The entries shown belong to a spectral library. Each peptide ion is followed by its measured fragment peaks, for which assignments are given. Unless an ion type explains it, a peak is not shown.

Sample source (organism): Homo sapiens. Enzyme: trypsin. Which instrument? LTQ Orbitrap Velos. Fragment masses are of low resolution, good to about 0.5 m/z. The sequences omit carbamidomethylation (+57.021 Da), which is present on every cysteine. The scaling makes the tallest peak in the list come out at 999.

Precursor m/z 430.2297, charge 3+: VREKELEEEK
147.06 94 y1
239.11 91 b2-NH3
256.14 91 b2
258.11 396 y2-H2O
276.10 421 y2
312.75 449 b5-H2O^2
321.77 432 b5^2
324.21 86 y5^2
378.31 285 b6^2
498.36 437 b8-H2O^2
507.37 999 b8^2
513.30 416 b4
534.18 326 y4
562.85 269 b9-H2O^2
571.88 607 b9^2
624.28 77 b5-H2O
642.29 141 b5
647.28 392 y5
648.28 102 y5 M+1
776.29 61 y6
866.38 57 b7-H2O
Posterior probability: 0.99